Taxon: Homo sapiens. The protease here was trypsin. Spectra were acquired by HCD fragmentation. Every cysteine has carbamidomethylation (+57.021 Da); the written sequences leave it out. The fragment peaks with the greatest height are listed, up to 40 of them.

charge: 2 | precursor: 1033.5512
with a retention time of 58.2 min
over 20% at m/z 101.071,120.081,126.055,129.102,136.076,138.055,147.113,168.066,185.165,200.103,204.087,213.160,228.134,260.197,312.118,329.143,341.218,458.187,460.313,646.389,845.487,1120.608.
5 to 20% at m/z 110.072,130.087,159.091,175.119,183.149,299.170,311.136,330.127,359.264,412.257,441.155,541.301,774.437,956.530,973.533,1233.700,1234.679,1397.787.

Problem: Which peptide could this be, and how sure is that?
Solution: IVQAEEYLFQAQWTVLK
ID confidence: high, 99%

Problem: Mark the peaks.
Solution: Imm-Q 101.071, Imm-F 120.081, y1-H2O+ 129.102, y1-NH3+ 130.087, Imm-Y 136.076, y1+ 147.113, Imm-W 159.091, a2+ 185.165, int QA 200.103, b2+ 213.160, int VQ 228.134, y2+ 260.197, int VQA 299.170, int QAE-H2O 311.136, int AEE-H2O 312.118, int QAE 329.143, int AEE 330.127, b3+ 341.218, y3+ 359.264, b4+ 412.257, int QAEE 458.187, y4+ 460.313, b5+ 541.301, y5+ 646.389, y6+ 774.437, y7+ 845.487, y8-NH3+ 956.530, y8+ 973.533, y9+ 1120.608, y10+ 1233.700

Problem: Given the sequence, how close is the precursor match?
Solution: Calculated m/z: 1033.5515; error: -0.3 ppm.

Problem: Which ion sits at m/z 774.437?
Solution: At m/z 774.437: y6+, corresponding to the last 6 residues (QWTVLK), charge 1+.

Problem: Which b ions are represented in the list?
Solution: b2, b3, b4 and b5.